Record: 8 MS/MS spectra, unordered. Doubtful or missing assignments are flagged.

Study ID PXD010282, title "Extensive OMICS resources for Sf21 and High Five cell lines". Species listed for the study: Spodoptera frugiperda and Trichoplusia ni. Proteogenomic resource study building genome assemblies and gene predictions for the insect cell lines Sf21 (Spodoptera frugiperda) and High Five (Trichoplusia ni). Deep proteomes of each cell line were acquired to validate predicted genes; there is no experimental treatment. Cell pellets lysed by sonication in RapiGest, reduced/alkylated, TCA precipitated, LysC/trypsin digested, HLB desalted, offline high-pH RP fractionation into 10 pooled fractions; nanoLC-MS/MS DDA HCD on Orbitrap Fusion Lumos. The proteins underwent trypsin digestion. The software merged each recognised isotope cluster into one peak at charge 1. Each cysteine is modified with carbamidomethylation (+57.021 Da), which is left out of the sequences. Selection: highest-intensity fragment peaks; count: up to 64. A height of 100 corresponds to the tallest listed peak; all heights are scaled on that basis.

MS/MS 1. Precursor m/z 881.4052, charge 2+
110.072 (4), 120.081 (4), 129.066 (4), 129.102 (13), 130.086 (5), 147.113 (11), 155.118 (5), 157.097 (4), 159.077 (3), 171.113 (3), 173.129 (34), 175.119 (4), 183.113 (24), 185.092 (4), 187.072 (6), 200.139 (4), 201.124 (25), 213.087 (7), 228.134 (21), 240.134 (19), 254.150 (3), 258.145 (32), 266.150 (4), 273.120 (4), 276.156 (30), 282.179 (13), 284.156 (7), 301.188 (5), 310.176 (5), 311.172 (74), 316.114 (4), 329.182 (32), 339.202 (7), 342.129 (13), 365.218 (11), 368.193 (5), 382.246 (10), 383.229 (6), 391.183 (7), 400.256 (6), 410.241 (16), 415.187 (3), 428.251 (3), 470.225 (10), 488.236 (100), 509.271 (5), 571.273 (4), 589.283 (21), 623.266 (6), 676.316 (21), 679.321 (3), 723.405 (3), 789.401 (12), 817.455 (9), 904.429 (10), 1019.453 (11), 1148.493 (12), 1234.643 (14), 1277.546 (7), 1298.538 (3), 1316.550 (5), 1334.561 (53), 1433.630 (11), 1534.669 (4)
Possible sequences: {"AGVTVGEEDDLSTPDEK": "99%"}
Precursor mass error: +0.4 ppm
Annotated peaks:
mz,ion
129.066,b(2)
129.102,y(1)-H2O
130.086,y(1)-NH3
147.113,y(1)
157.097,GV internal
159.077,GE-CO internal
173.129,VT-CO internal
183.113,VT-H2O internal
185.092,PD-CO internal
187.072,GE internal
200.139,a(3)
201.124,VT internal
213.087,PD internal
228.134,b(3)
258.145,y(2)-H2O
276.156,y(2)
301.188,a(4)
311.172,b(4)-H2O
316.114,GEE internal
329.182,b(4)
342.129,PDE internal
391.183,y(3)
400.256,a(5)
410.241,b(5)-H2O
428.251,b(5)
470.225,y(4)-H2O
488.236,y(4)
571.273,y(5)-H2O
589.283,y(5)
676.316,y(6)
789.401,y(7)
904.429,y(8)
1019.453,y(9)
1148.493,y(10)
1277.546,y(11)
1316.550,y(12)-H2O
1334.561,y(12)
1433.630,y(13)
1534.669,y(14)

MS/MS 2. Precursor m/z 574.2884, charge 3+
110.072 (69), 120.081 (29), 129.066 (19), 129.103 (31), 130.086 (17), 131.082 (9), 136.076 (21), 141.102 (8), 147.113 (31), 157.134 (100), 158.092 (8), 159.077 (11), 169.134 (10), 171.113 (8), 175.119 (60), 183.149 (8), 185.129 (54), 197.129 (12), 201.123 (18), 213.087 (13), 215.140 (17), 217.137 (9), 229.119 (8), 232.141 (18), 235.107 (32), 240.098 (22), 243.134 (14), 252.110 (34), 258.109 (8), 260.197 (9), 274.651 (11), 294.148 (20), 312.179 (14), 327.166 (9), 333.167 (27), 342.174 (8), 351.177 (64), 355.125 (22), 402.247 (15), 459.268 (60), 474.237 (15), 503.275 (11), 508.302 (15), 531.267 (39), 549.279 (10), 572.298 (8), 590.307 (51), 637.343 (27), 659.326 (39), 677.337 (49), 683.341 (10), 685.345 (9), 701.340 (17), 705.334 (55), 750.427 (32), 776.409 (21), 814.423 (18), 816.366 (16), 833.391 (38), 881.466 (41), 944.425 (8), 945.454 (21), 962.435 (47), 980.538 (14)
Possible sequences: {"HNVPTQVMIEM[+15.9949]LHR": "90%"}
Precursor mass error: -6.7 ppm
Annotated peaks:
mz,ion
110.072,immonium H
158.092,y(1)-NH3
175.119,y(1)
252.110,b(2)
312.179,y(2)
327.166,PTQ internal
333.167,b(3)-H2O
351.177,b(3)
508.302,y(4)-CH4SO
531.267,b(5)-H2O
549.279,b(5)
572.298,y(4)
637.343,y(5)-CH4SO
659.326,b(6)-H2O
677.337,b(6)
701.340,y(5)
750.427,y(6)-CH4SO
776.409,b(7)
814.423,y(6)
881.466,y(7)-CH4SO
980.538,y(8)-CH4SO

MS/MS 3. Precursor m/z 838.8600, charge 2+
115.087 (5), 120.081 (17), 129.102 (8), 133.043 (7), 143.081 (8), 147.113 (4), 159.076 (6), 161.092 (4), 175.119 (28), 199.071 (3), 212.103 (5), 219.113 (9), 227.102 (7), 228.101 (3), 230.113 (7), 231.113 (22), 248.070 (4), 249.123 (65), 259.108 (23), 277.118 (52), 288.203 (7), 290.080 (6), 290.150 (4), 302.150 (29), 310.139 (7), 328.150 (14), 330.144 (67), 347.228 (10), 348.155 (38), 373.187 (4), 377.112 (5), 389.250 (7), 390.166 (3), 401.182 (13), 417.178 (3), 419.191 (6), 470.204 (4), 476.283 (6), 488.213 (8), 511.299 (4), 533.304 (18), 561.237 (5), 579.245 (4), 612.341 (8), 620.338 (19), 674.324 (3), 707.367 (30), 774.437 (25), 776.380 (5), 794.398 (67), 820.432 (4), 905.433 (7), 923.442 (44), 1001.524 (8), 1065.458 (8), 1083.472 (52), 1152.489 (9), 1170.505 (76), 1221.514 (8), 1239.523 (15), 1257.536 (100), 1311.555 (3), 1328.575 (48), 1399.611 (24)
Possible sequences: {"EFAASSCESSSGSTIR at M+1": "90%"}
Annotated peaks:
mz,ion
115.087,AA-CO internal
120.081,immonium F
133.043,immonium C(cam)
143.081,AA internal
159.076,AS internal
175.119,y(1)
212.103,AAS-H2O internal
219.113,FA internal
230.113,AAS internal
248.070,SC internal
249.123,a(2)
259.108,b(2)-H2O
277.118,b(2)
288.203,y(2)
290.080,CE internal
290.150,FAA internal
330.144,b(3)-H2O
348.155,b(3)
377.112,SCE internal
389.250,y(3)
401.182,b(4)-H2O
419.191,b(4)
476.283,y(4)
488.213,b(5)-H2O
533.304,y(5)
620.338,y(6)
707.367,y(7)
794.398,y(8)
905.433,y(9)-H2O
923.442,y(9)
1065.458,y(10)-H2O
1083.472,y(10)
1152.489,y(11)-H2O
1170.505,y(11)
1239.523,y(12)-H2O
1257.536,y(12)
1311.555,y(13)-NH3
1328.575,y(13)
1399.611,y(14)

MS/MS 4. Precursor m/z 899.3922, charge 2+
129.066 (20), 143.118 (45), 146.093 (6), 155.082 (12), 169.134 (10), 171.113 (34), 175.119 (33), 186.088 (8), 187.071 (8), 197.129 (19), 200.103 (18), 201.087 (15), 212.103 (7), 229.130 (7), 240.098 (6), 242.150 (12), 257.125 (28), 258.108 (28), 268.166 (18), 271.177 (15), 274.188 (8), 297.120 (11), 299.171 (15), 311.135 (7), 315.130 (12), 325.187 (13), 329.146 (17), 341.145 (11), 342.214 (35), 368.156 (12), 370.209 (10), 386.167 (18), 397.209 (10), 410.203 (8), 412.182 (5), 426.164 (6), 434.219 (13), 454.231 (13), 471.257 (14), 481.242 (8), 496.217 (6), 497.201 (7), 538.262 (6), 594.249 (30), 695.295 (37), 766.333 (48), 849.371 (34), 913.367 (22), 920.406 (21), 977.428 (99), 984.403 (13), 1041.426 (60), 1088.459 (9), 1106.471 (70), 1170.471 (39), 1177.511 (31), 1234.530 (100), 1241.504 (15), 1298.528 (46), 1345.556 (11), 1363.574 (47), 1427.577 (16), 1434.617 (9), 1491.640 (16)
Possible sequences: {"GIAGAEGAEGAM[+15.9949]ATCCVR at M+1": "99%"}
Annotated peaks:
mz,ion
129.066,AG internal
143.118,a(2)
171.113,b(2)
175.119,y(1)
187.071,EG internal
200.103,AGA internal
201.087,AE internal
240.098,GAE-H2O internal
242.150,b(3)
258.108,GAE internal
271.177,a(4)
274.188,y(2)
299.171,b(4)
315.130,GAEG internal
329.146,AGAE internal
342.214,a(5)
370.209,b(5)
434.219,y(3)
481.242,b(6)-H2O
538.262,b(7)-H2O
594.249,y(4)
695.295,y(5)
766.333,y(6)
849.371,y(7)-CH4SO
913.367,y(7)
920.406,y(8)-CH4SO
977.428,y(9)-CH4SO
984.403,y(8)
1041.426,y(9)
1106.471,y(10)-CH4SO
1170.471,y(10)
1177.511,y(11)-CH4SO
1234.530,y(12)-CH4SO
1241.504,y(11)
1298.528,y(12)
1345.556,b(15)-H2O
1363.574,b(15)
1427.577,y(13)
1434.617,y(14)-CH4SO
1491.640,y(15)-CH4SO

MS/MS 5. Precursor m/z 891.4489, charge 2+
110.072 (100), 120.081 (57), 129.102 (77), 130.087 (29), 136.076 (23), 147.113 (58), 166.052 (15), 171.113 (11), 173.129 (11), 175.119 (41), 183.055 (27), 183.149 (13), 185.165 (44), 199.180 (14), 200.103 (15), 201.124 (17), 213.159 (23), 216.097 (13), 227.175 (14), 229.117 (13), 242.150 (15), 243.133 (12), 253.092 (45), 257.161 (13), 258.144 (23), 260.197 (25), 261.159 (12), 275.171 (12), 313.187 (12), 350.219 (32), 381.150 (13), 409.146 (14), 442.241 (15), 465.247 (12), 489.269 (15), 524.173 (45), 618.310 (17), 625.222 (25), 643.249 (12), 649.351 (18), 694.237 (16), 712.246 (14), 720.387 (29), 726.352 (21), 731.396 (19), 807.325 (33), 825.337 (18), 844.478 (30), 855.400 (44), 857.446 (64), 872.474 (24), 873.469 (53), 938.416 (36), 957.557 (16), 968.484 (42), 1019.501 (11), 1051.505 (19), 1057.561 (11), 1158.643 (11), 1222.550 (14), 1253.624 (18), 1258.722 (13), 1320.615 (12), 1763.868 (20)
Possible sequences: {"SN[-17.0265]SHDTSLILLENDIK": "70%"}
Annotated peaks:
mz,ion
110.072,immonium H
129.102,y(1)-H2O
130.087,y(1)-NH3
147.113,y(1)
260.197,y(2)
381.150,a(4)
409.146,b(4)
489.269,y(4)
524.173,b(5)
618.310,y(5)
625.222,b(6)
694.237,b(7)-H2O
712.246,b(7)
731.396,y(6)
807.325,b(8)-H2O
825.337,b(8)
844.478,y(7)
938.416,b(9)
957.557,y(8)
1051.505,b(10)
1258.722,y(11)

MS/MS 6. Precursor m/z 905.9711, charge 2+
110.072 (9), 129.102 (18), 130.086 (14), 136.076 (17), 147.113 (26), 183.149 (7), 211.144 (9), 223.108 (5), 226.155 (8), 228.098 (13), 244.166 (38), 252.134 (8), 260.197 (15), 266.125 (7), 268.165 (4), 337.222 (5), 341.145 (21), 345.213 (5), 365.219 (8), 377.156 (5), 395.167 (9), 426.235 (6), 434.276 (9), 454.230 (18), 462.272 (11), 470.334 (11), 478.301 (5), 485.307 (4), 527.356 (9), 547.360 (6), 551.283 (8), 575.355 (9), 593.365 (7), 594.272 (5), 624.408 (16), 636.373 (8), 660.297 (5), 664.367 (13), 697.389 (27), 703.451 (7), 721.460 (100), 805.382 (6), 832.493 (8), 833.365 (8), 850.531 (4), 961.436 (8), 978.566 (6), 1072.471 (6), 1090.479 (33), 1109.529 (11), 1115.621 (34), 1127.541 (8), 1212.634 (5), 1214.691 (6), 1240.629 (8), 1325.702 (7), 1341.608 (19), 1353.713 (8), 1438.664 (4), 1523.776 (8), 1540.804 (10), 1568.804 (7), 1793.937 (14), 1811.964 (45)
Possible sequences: {"GTSYSTVHQEPPGPLIK": "99%"}
Precursor mass error: +0.8 ppm
Annotated peaks:
mz,ion
110.072,immonium H
129.102,y(1)-H2O
130.086,y(1)-NH3
136.076,immonium Y
147.113,y(1)
183.149,PL-CO internal
211.144,PL internal
228.098,b(3)-H2O
252.134,PPG internal
260.197,y(2)
266.125,HQ internal
268.165,GPL internal
365.219,PGPL internal
377.156,HQE-H2O internal
395.167,HQE internal
462.272,PPGPL internal
470.334,y(4)
478.301,PGPLI internal
527.356,y(5)
575.355,PPGPLI internal
594.272,b(11)++
624.408,y(6)
721.460,y(7)
832.493,y(8)-H2O
961.436,b(9)
978.566,y(9)
1072.471,b(10)-H2O
1090.479,b(10)
1115.621,y(10)
1214.691,y(11)
1341.608,b(13)
1438.664,b(14)

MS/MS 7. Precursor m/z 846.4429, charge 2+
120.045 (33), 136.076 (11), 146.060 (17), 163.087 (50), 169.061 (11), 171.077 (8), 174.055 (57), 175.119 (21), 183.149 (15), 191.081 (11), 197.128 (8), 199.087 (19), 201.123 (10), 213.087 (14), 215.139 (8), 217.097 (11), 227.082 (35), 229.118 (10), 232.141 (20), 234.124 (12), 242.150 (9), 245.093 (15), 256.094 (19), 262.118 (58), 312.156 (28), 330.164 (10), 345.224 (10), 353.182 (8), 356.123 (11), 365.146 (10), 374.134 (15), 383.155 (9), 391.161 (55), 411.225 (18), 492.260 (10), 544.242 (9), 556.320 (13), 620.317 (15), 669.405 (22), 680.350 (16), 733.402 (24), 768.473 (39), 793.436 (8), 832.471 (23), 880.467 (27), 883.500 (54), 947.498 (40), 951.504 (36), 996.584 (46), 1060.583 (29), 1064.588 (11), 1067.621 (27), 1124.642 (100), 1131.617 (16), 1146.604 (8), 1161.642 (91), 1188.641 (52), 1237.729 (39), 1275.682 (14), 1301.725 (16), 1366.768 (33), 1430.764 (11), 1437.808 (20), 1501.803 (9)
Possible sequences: {"W[+3.9949]AELGALDVLQM[+15.9949]LGR": "90%"}
Precursor mass error: +0.0 ppm
Annotated peaks:
mz,ion
163.087,a(1)
175.119,y(1)
232.141,y(2)
234.124,a(2)
242.150,LGA internal
262.118,b(2)
345.224,y(3)
391.161,b(3)
492.260,y(4)
556.320,y(5)-CH4SO
620.317,y(5)
669.405,y(6)-CH4SO
733.402,y(6)
768.473,y(7)-CH4SO
832.471,y(7)
883.500,y(8)-CH4SO
947.498,y(8)
996.584,y(9)-CH4SO
1060.583,y(9)
1067.621,y(10)-CH4SO
1124.642,y(11)-CH4SO
1131.617,y(10)
1188.641,y(11)
1237.729,y(12)-CH4SO
1301.725,y(12)
1366.768,y(13)-CH4SO
1430.764,y(13)
1437.808,y(14)-CH4SO
1501.803,y(14)

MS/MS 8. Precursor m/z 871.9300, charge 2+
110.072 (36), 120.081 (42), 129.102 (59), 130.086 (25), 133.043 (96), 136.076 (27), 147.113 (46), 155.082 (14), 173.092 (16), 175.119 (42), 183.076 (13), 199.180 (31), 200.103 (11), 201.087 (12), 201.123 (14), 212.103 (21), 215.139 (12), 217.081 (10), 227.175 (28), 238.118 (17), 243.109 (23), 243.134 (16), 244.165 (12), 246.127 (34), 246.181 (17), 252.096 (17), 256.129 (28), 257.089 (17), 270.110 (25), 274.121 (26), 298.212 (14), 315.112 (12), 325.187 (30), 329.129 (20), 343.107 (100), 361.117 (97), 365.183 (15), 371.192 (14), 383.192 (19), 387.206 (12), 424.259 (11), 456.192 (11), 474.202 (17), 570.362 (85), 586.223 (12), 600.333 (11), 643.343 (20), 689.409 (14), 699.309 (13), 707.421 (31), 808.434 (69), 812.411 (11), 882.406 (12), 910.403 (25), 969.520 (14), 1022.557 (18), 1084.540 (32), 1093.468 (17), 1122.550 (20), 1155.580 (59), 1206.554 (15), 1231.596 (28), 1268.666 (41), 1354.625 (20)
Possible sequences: {"EACLLADFDHPNIVK at M+1": "99%"}
Annotated peaks:
mz,ion
110.072,immonium H
120.081,immonium F
129.102,y(1)-H2O
130.086,y(1)-NH3
133.043,immonium C(cam)
147.113,y(1)
173.092,a(2)
183.076,b(2)-H2O
199.180,LL-CO internal
201.087,b(2)
212.103,PN internal
227.175,LL internal
246.127,CL-CO internal
246.181,y(2)
274.121,CL internal
298.212,LLA internal
325.187,PNI internal
343.107,b(3)-H2O
361.117,b(3)
387.206,CLL internal
424.259,PNIV internal
456.192,b(4)-H2O
474.202,b(4)
570.362,y(5)
707.421,y(6)
969.520,y(8)
1084.540,y(9)
1155.580,y(10)
1268.666,y(11)